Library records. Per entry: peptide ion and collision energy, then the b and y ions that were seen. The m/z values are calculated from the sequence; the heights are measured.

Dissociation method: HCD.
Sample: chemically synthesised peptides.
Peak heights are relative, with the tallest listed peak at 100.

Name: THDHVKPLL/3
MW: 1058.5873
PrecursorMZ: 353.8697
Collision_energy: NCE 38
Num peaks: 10
132.102 100 y1
239.114 99 b2
245.186 18 y2
246.104 8 b4++
342.239 29 y3
354.141 96 b3
359.685 5 b6++
470.334 12 y4
491.200 79 b4
590.268 27 b5

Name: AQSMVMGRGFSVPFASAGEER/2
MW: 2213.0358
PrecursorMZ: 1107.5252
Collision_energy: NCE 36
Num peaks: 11
175.119 88 y1
200.103 30 b2
287.135 67 b3
304.162 62 y2
719.332 16 y7
963.453 100 y9
1149.553 26 y11
1152.529 24 b11
1251.597 53 b12
1353.643 60 y13
1910.889 22 b19

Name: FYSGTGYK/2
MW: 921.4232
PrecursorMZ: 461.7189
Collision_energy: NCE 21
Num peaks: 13
147.113 1 y1
306.653 1 y6++
310.176 1 y2
311.139 23 b2
367.198 1 y3
388.185 1 y7++
398.171 2 b3
455.193 1 b4
468.245 1 y4
525.267 7 y5
556.240 1 b5
612.299 100 y6
775.362 19 y7

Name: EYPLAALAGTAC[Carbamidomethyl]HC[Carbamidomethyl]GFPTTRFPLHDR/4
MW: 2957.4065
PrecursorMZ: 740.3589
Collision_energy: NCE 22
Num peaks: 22
175.119 21 y1
290.146 18 y2
293.113 34 b2
314.175 5 y7+++
390.166 4 b3
503.250 4 b4
535.265 6 y13+++
574.287 10 b5
634.295 5 y15+++
645.324 6 b6
657.974 6 y16+++
691.656 7 y17+++
710.663 55 y18+++
734.342 88 y19+++
772.037 74 y20+++
795.716 79 y21+++
819.395 69 y22+++
857.090 15 y23+++
889.441 100 y24+++
890.430 54 b24+++
987.515 7 b10
1157.552 32 y20++

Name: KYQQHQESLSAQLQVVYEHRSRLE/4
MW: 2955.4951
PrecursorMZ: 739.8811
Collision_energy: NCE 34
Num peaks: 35
148.060 11 y1
292.166 4 b2
343.174 12 b5++
399.222 17 y6++
407.204 19 b6++
471.725 31 b7++
504.278 9 y4
515.241 39 b8++
545.275 13 y8++
548.283 4 b4
571.783 11 b9++
594.810 25 y9++
615.299 15 b10++
643.350 4 y16+++
644.344 39 y10++
650.818 10 b11++
685.342 29 b5
708.373 80 y11++
714.847 14 b12++
764.915 77 y12++
771.389 6 b13++
797.438 10 y6
803.747 7 y20+++
813.400 9 b6
828.944 46 y13++
864.463 45 y14++
899.460 19 b22+++
907.979 100 y15++
943.474 11 y23+++
964.521 22 y16++
1008.037 34 y17++
1029.475 5 b8
1072.558 40 y18++
1136.588 8 y19++
1142.559 5 b9

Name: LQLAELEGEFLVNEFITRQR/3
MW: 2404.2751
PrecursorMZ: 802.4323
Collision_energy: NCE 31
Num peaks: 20
175.119 3 y1
242.150 81 b2
303.178 1 y2
355.234 19 b3
410.743 1 y6++
426.271 4 b4
555.314 3 b5
581.820 2 y9++
638.362 2 y10++
711.896 7 y11++
776.418 3 y12++
804.928 30 y13++
820.479 1 y6
869.450 34 y14++
925.992 37 y15++
983.504 1 b9
990.513 41 y16++
1026.031 68 y17++
1082.573 100 y18++
1146.603 3 y19++

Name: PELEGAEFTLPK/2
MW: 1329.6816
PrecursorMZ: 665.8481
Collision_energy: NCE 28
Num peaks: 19
147.113 14 y1
227.103 100 b2
244.166 77 y2
340.187 36 b3
357.250 4 y3
458.297 5 y4
469.229 26 b4
552.800 3 y10++
597.288 7 b6
605.366 6 y5
726.330 7 b7
734.408 10 y6
805.445 9 y7
862.467 51 y8
974.447 4 b9
991.509 39 y9
1087.531 7 b10
1104.594 53 y10
1233.636 15 y11

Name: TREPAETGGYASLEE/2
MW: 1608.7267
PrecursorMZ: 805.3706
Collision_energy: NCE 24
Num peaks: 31
148.060 13 y1
258.156 13 b2
277.103 71 y2
387.199 27 b3
390.187 33 y3
477.219 32 y4
484.251 3 b4
531.746 26 b10++
548.256 23 y5
555.289 17 b5
567.265 42 b11++
610.781 61 b12++
667.323 36 b13++
684.331 49 b6
711.320 6 y6
731.844 100 b14++
768.341 4 y7
785.379 28 b7
825.362 10 y8
842.400 13 b8
899.422 22 b9
926.410 14 y9
1055.453 3 y10
1062.485 50 b10
1126.490 1 y11
1133.522 84 b11
1220.554 56 b12
1223.543 12 y12
1333.638 83 b13
1352.585 4 y13
1462.681 6 b14

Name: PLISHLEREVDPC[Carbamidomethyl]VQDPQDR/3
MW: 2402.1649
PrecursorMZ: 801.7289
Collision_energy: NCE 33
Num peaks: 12
175.119 31 y1
211.144 48 b2
515.257 100 y4
538.298 11 b9++
587.833 11 b10++
645.346 41 b11++
758.343 18 y6
996.963 14 y16++
1040.479 13 y17++
1097.021 17 y18++
1114.495 53 y9
1289.685 23 b11